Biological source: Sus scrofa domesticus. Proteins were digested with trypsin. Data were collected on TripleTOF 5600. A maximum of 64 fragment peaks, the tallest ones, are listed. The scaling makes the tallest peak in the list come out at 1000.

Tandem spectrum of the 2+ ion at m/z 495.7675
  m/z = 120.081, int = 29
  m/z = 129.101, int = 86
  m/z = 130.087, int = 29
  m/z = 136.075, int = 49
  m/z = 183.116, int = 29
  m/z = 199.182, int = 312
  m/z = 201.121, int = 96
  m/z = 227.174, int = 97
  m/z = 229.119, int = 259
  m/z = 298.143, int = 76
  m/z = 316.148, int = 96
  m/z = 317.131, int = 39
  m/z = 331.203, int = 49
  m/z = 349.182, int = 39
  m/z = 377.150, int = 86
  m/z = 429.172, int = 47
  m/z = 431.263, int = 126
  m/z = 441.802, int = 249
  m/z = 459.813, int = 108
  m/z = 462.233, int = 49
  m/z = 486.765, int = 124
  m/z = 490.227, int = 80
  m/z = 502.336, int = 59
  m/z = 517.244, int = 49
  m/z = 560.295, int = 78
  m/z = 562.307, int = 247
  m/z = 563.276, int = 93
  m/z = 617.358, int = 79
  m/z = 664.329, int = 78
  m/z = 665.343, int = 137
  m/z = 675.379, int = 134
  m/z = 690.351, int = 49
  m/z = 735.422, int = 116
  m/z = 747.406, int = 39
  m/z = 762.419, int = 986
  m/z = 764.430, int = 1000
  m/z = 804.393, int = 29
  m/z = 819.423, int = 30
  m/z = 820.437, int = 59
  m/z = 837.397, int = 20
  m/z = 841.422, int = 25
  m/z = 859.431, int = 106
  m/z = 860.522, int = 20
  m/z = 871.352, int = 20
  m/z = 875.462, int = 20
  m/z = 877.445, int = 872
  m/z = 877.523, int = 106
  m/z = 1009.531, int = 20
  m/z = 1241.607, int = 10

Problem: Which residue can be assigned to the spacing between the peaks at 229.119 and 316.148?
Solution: Observed difference: 87.029. Matching residue: serine (S). Residue mass: 87.032.

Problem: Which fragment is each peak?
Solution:
431.263 → y4
562.307 → y5 +M
675.379 → y6 +L
762.419 → y7 +S
877.445 → y8 +D
229.119 → b2 +ID
316.148 → b3 +S
129.101 → y1-H2O
130.087 → y1-NH3
859.431 → y8-H2O
298.143 → b3-H2O
201.121 → a2
486.765 → prec-H2O 2+
317.131 → internal-MNA

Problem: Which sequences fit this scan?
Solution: IDSLMNAVK, almost certain, 99%